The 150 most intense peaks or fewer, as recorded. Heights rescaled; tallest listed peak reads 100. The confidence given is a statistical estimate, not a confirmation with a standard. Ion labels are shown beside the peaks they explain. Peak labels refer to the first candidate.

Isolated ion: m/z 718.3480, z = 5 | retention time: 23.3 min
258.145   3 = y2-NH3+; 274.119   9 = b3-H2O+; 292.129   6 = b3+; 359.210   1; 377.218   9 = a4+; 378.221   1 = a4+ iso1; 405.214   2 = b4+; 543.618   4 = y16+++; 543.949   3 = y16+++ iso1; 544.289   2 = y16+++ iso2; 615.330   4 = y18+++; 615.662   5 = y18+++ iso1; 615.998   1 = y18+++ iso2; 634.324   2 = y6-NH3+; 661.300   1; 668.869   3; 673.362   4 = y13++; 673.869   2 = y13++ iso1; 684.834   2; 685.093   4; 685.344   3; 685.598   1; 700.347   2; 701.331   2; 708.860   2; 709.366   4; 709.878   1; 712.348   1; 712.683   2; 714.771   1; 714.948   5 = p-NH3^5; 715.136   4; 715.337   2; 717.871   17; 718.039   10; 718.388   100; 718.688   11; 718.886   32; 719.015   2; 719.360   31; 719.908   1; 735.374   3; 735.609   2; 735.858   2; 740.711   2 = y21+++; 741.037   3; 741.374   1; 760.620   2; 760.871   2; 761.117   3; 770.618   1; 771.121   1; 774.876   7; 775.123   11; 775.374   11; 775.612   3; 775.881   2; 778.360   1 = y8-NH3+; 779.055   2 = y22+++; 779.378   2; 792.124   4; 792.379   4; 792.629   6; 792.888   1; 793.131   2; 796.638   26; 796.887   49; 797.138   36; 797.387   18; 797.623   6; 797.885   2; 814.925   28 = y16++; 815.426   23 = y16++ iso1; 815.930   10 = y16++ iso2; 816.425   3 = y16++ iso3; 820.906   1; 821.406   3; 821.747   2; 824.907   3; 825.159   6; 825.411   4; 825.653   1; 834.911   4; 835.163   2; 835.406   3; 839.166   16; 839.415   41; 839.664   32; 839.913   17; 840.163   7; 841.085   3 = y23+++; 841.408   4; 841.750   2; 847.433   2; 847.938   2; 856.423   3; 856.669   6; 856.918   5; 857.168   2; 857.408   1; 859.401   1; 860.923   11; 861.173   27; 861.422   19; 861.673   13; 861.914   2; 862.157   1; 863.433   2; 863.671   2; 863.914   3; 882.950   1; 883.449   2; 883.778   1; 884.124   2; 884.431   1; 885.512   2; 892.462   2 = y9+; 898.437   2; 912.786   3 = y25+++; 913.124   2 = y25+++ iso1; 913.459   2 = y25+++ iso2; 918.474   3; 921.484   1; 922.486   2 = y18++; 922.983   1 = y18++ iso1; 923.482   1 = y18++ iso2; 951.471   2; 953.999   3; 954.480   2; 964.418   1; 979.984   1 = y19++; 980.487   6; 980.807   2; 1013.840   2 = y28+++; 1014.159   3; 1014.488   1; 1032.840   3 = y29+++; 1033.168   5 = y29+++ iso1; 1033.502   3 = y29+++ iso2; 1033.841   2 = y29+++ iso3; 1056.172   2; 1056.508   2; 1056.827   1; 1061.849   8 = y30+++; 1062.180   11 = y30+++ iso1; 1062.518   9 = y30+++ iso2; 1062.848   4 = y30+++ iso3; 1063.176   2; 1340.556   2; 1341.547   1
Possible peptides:
1. FSGISGTSDSKWDNFDSKPGESRPIPGSSAFAQK, 90%
Modifications: none
Elemental formula: C157H235N43O54
Calculated mass: 3586.6965 Da
Intensity explained: 21%
Species: Myxococcus xanthus
Measured neutral mass: 3586.704 Da
Order not fixed by the main ion series: F1-G3, T7-D9, S10-K11, N14-F15, S17-K18, P19-E21, S22-I25, P26-K34

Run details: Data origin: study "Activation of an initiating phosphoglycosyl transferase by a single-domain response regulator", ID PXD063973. Taxon: Myxococcus xanthus DK 1622. Conditions of this sample: strain: DK1622 background; material: cells. The proteins had been digested by trypsin. Setup: Orbitrap Exploris 480, HCD.